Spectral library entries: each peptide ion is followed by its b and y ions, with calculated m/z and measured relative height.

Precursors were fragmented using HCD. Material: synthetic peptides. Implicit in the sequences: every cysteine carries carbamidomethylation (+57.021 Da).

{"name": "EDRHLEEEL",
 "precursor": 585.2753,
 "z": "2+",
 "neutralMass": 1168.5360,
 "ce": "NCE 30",
 "masses": [132.10,261.14,326.16,390.19,390.69,401.18,455.21,463.24,519.23,519.73,538.24,651.32,769.37,780.36,909.41,1038.45],
 "heights": [20.0,8.0,5.0,4.0,22.0,6.0,55.0,4.0,2.0,100.0,14.0,24.0,2.0,23.0,20.0,9.0],
 "assignment": ["y1","y2","b5^2+","y3","b6^2+","b3","b7^2+","y7^2+","y4","b8^2+","b4","b5","y6","b6","b7","b8"]}

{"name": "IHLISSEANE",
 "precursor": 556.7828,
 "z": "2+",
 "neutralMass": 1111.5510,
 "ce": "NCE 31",
 "masses": [148.06,251.15,262.10,364.23,390.72,477.32,564.35,651.38,780.43,851.46,965.51],
 "heights": [41.0,53.0,31.0,100.0,4.0,35.0,16.0,14.0,50.0,45.0,9.0],
 "assignment": ["y1","b2","y2","b3","b7^2+","b4","b5","b6","b7","b8","b9"]}

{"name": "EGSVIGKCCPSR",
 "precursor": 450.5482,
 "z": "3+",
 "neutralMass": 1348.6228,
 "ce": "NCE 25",
 "masses": [187.07,274.10,340.14,359.20,404.18,432.69,489.24,519.23,538.77,582.29,610.80,679.27,864.38],
 "heights": [1.0,1.0,2.0,12.0,6.0,100.0,67.0,5.0,6.0,6.0,4.0,10.0,2.0],
 "assignment": ["b2","b3","y5^2+","y3","y6^2+","y7^2+","y8^2+","y4","y9^2+","y10^2+","y11^2+","y5","y7"]}

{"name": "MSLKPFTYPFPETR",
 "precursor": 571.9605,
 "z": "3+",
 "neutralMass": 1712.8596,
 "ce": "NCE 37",
 "masses": [175.12,219.08,251.63,276.17,325.17,332.16,373.70,405.21,460.26,502.26,557.31,649.33,704.38,746.38,805.43,909.45,968.49,1010.49,1157.56,1254.62],
 "heights": [9.0,6.0,11.0,39.0,2.0,2.0,4.0,5.0,3.0,100.0,2.0,22.0,3.0,75.0,11.0,4.0,7.0,2.0,1.0,6.0],
 "assignment": ["y1","b2","y4^2+","y2","y5^2+","b3","y6^2+","y3","b4","y4","b5","y5","b6","y6","b7","y7","b8","y8","y9","y10"]}

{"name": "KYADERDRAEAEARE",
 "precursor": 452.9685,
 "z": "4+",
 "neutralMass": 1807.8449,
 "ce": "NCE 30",
 "masses": [375.20,401.53,444.55,466.23,478.23,506.57,560.92],
 "heights": [2.0,8.0,100.0,1.0,9.0,10.0,52.0],
 "assignment": ["y3","y10^3+","y11^3+","y8^2+","b4","y13^3+","y14^3+"]}

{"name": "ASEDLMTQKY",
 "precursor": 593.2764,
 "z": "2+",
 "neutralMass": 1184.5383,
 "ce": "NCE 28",
 "masses": [159.08,182.08,288.12,310.18,403.15,438.23,502.74,514.24,516.23,539.28,557.76,647.27,670.32,748.32,783.41,876.38,898.43,1004.47,1027.48,1114.51],
 "heights": [54.0,86.0,8.0,86.0,48.0,30.0,8.0,8.0,32.0,100.0,10.0,16.0,100.0,6.0,52.0,10.0,100.0,18.0,68.0,32.0],
 "assignment": ["b2","y1","b3","y2","b4","y3","b9^2+","y8^2+","b5","y4","y9^2+","b6","y5","b7","y6","b8","y7","b9","y8","y9"]}

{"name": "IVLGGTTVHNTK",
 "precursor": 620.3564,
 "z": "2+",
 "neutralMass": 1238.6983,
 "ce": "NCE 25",
 "masses": [147.11,213.16,248.16,326.24,362.20,383.27,429.23,457.74,499.26,514.28,563.81,598.33,699.38,741.45,800.43,857.45,878.51,914.47,992.55,1027.55,1126.62],
 "heights": [2.0,52.0,2.0,8.0,5.0,2.0,2.0,9.0,9.0,100.0,17.0,4.0,6.0,1.0,4.0,11.0,2.0,41.0,1.0,59.0,2.0],
 "assignment": ["y1","b2","y2","b3","y3","b4","y8^2+","y9^2+","y4","y10^2+","y11^2+","y5","y6","b8","y7","y8","b9","y9","b10","y10","y11"]}

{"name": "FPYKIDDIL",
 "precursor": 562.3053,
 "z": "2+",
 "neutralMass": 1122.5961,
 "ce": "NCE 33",
 "masses": [132.10,245.13,245.19,382.70,408.19,440.22,488.77,496.76,536.29,649.37,716.42,764.40,879.42,976.53,992.51],
 "heights": [58.0,19.0,9.0,3.0,7.0,32.0,25.0,3.0,12.0,11.0,9.0,12.0,100.0,16.0,33.0],
 "assignment": ["y1","b2","y2","b6^2+","b3","b7^2+","y8^2+","b8^2+","b4","b5","y6","b6","b7","y8","b8"]}

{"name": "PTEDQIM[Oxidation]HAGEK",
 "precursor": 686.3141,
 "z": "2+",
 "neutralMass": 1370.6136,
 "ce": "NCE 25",
 "masses": [147.11,199.11,276.16,328.15,333.18,404.21,443.18,541.27,571.24,587.26,613.26,637.79,684.32,688.31,801.39,831.36,929.45,968.41,1039.45,1044.48,1173.52,1225.52,1274.57],
 "heights": [21.0,43.0,6.0,26.0,45.0,36.0,60.0,37.0,20.0,86.0,66.0,100.0,32.0,45.0,44.0,22.0,43.0,11.0,22.0,62.0,69.0,19.0,9.0],
 "assignment": ["y1","b2","y2","b3","y3","y4","b4","y5","b5","y10^2+","b11^2+","y11^2+","b6","y6","y7","b7","y8","b8","b9","y9","y10","b11","y11"]}

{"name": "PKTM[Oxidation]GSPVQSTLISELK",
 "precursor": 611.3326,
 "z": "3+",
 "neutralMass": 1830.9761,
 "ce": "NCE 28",
 "masses": [147.11,226.15,260.20,309.65,351.72,358.18,389.24,407.71,471.74,474.24,476.27,509.79,515.26,565.78,589.36,607.85,618.29,651.37,702.44,786.90,803.49,814.41,867.97,890.52,942.47,1018.58],
 "heights": [17.7,11.8,17.7,2.9,1.5,42.7,2.9,19.1,39.7,7.4,39.7,7.4,4.4,2.9,64.7,5.9,35.3,10.3,39.7,2.9,30.9,50.0,2.9,100.0,7.4,54.4],
 "assignment": ["y1","b2","y2","b6^2+","y6^2+","b7^2+","y3","b8^2+","b9^2+","b4","y4","y9^2+","b10^2+","b11^2+","y5","y11^2+","b6","y12^2+","y6","b15^2+","y7","b8","y16^2+","y8","b9","y9"]}